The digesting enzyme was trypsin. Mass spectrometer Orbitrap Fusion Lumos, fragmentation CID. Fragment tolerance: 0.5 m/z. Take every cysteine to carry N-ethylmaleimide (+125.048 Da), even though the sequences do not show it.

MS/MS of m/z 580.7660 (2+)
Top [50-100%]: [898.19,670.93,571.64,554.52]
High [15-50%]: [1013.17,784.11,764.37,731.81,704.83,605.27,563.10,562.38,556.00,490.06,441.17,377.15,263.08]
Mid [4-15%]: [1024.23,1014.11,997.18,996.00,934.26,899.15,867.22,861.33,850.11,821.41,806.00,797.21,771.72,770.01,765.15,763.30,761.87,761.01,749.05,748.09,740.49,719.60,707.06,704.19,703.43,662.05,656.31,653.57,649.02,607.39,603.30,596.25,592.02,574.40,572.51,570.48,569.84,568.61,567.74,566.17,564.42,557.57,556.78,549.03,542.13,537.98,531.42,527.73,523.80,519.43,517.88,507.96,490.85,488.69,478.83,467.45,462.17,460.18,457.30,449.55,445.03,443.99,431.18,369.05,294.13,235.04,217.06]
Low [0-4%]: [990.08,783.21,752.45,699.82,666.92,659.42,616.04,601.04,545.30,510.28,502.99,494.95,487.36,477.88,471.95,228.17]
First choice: FDNLDDFFK
Confidence: confident
Next best: none close
Formula: C55H73N11O17 | Precursor error: -1.0 ppm | Explained intensity: 40% | Bond coverage: 7 of 8 | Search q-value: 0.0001 | Measured neutral mass: 1159.517 Da | Stretches of unproven order: F8-K9
Annotation: 294.13 = y2; 441.17 = y3; 556.00 = y4; 670.93 = y5; 784.11 = y6; 898.19 = y7; 1013.17 = y8; 263.08 = b2; 377.15 = b3; 490.06 = b4; 867.22 = b7; 471.95 = b4-H2O; 850.11 = b7-NH3; 997.18 = b8-NH3; 235.04 = a2; 571.64 = p-H2O 2+; 899.15 = y7 M+1